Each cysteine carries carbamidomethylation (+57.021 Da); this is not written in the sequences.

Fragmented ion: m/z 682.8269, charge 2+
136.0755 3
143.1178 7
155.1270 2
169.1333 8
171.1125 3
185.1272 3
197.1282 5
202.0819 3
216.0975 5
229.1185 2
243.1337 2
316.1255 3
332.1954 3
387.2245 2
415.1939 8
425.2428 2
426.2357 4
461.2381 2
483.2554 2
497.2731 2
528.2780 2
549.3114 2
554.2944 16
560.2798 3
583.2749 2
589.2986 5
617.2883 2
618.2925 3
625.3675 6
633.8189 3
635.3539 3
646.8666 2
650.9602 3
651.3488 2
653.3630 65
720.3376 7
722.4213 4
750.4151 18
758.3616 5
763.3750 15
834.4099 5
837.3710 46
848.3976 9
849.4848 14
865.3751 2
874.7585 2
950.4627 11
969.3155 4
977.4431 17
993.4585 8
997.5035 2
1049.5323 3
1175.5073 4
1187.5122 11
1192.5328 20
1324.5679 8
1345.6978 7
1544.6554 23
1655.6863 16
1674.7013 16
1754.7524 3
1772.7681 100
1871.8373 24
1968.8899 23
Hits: {"NSNVIPYDYNR(+10.01)": 0.50}
Peak labels: 185.1272 [y1], 837.3710 [y6], 950.4627 [y7], 1049.5323 [y8], 202.0819 [b2], 316.1255 [b3], 415.1939 [b4], 528.2780 [b5], 617.2883 [y10-NH3²⁺], 136.0755 [Imm-Y]

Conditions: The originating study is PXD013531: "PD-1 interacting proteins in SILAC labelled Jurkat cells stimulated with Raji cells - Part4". Derived from Homo sapiens. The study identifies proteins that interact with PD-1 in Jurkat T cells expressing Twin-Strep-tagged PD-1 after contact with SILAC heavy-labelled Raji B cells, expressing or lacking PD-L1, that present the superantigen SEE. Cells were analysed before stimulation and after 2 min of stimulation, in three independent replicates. Conditions of this sample: strain: Jurkat T cells with heavy-labelled Raji B cells; material: PD-1-OST affinity-purified complexes from cell lysate; extract: Strep-Tactin affinity purification. Cleaved with trypsin. Acquisition instrument: Orbitrap Fusion Lumos. Processing: isotope clusters collapsed and converted to charge 1; other peaks left as measured.